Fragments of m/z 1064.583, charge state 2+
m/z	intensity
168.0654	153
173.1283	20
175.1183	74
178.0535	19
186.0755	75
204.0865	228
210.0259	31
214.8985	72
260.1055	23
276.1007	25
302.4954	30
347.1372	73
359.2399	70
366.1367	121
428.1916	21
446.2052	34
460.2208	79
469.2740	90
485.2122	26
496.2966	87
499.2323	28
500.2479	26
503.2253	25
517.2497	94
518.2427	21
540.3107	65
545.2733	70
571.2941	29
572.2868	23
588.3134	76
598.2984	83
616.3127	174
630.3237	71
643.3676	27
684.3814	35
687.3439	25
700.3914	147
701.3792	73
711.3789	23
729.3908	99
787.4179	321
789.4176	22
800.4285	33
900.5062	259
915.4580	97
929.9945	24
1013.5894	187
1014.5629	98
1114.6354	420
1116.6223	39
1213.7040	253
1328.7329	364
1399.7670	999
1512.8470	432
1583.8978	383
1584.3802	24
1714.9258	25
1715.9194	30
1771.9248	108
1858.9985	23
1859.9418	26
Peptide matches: {"VGLSGMAIADVTLLSGFHALR": 0.99}
PTMs: none; Formula: C95H158N26O27S; Calculated monoisotopic mass: 2127.1510 Da; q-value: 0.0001
Peak labels: 175.1183 = y1 | 260.1055 = int GMA | 276.1007 = int SGM | 347.1372 = int SGMA | 359.2399 = y3 | 496.2966 = y4 | 545.2733 = b6 | 588.3134 = a7 | 598.2984 = b7-H2O | 616.3127 = b7 | 643.3676 = y5 | 700.3914 = y6 | 711.3789 = b8-H2O | 729.3908 = b8 | 787.4179 = y7 | 800.4285 = b9 | 900.5062 = y8 | 915.4580 = b10 | 929.9945 = y18^2 | 1013.5894 = y9 | 1114.6354 = y10 | 1213.7040 = y11 | 1328.7329 = y12 | 1399.7670 = y13 | 1512.8470 = y14 | 1583.8978 = y15 | 1714.9258 = y16 | 1715.9194 = y16 isotope | 1858.9985 = y18

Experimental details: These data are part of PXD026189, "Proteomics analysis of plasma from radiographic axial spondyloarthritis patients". Sample species: Homo sapiens. Protein digestion was performed with trypsin. MS used: Q Exactive HF.